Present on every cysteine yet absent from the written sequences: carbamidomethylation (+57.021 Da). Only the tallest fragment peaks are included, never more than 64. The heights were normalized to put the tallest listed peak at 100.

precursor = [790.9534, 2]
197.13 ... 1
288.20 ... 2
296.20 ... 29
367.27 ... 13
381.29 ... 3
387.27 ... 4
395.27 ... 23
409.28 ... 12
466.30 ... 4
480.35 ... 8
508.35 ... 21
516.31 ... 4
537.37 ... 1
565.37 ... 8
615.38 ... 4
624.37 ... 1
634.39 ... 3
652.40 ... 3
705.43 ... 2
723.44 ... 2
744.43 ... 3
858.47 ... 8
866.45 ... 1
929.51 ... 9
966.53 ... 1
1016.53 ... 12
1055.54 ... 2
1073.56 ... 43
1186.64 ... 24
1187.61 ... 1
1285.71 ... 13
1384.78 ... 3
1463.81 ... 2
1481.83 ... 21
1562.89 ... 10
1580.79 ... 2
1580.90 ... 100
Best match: VPVVLGSANEVEVIR
Match confidence: very strong, 99%
Next best: none in contention
PTMs: none; Formula: C70H121N19O22; Protein: Fructose-1,6-bisphosphatase class 1 (fbp, Q9A8G9); Position in protein: 316-330; Taxon: Caulobacter vibrioides; Neutral mass: 1579.892 Da; Order taken from the database: I14-R15
Marked peaks:
mz,ion
288.20,y2+
387.27,y3+
516.31,y4+
615.38,y5+
744.43,y6+
858.47,y7+
929.51,y8+
1016.53,y9+
1073.56,y10+
1186.64,y11+
1285.71,y12+
1384.78,y13+
1481.83,y14+
197.13,b2+
296.20,b3+
395.27,b4+
508.35,b5+
565.37,b6+
652.40,b7+
723.44,b8+
966.53,b10+
1055.54,y10-H2O+
1463.81,y14-H2O+
634.39,b7-H2O+
705.43,b8-H2O+
367.27,a4+
480.35,a5+
537.37,a6+
1580.90,prec+
409.28,internal PVVL
466.30,internal PVVLG

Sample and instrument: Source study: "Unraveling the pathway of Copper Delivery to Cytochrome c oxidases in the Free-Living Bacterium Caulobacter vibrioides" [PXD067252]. The sample is from Caulobacter vibrioides NA1000. Sample details: strain: NA1000; material: whole cells. The sample was digested using trypsin. The mass spectrometer used for acquisition was timsTOF Pro.